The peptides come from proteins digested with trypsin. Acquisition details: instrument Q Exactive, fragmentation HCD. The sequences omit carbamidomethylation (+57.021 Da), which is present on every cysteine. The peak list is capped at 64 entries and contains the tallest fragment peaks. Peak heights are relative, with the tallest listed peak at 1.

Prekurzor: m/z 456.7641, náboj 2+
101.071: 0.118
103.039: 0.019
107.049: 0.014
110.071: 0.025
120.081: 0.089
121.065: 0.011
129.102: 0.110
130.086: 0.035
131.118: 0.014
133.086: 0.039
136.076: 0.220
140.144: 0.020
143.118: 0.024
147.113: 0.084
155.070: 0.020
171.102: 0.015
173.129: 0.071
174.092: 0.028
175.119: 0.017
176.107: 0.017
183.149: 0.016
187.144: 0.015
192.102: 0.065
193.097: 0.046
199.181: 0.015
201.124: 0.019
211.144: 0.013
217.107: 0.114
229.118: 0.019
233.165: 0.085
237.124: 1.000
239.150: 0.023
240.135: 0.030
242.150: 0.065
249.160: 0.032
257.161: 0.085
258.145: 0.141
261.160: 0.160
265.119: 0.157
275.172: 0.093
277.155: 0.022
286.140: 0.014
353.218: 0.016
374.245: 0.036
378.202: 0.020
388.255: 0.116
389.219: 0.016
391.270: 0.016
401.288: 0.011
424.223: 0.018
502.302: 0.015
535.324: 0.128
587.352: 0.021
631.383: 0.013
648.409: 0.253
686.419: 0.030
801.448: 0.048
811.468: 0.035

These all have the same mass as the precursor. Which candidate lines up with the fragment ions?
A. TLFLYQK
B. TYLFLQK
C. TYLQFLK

B (TYLFLQK).

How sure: 99%
Matched peaks: 101.071: Q immonium; 120.081: F immonium; 129.102: y1-H2O; 130.086: y1-NH3; 136.076: Y immonium; 147.113: y1; 233.165: int. LF-CO; 237.124: a2; 242.150: int. LQ; 249.160: int. YL-CO; 257.161: y2-H2O; 258.145: y2-NH3; 261.160: int. LF; 265.119: b2; 275.172: y2; 277.155: int. YL; 374.245: int. LFL; 378.202: b3; 388.255: y3; 389.219: int. FLQ; 424.223: int. YLF; 502.302: int. LFLQ; 535.324: y4; 631.383: y5-NH3; 648.409: y5; 811.468: y6